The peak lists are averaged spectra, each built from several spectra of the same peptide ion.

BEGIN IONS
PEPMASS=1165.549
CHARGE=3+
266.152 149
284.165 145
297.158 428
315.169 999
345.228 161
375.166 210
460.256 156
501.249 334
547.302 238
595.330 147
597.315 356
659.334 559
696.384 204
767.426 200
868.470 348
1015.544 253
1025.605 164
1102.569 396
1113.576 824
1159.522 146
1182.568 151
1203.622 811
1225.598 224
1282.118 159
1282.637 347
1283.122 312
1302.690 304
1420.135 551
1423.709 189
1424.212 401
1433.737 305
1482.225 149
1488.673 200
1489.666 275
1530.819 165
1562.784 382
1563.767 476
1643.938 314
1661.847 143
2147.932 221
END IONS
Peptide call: KNSIWPYNFGLSCC(cam)YVEMVTSFTAVHDVAR
ID confidence: 90%
Other possibilities: none
Theoretical neutral mass: 3493.6257 Da; Share of listed intensity explained: 52%; Backbone bonds with an ion: 13 of 29; Organism: Escherichia coli
Fragment assignments: 345.23 -> y3, 460.26 -> y4, 597.32 -> y5, 696.38 -> y6, 767.43 -> y7, 868.47 -> y8, 1015.54 -> y9, 1102.57 -> y10, 1203.62 -> y11, 1302.69 -> y12, 1433.74 -> y13, 1562.78 -> y14, 1661.85 -> y15, 297.16 -> int NSI-H2O, 315.17 -> int NSI, 375.17 -> int PYN, 501.25 -> int NSIW, 1563.77 -> y14+i

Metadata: In terms of species, the sample is from Escherichia coli. Fragmentation | HCD.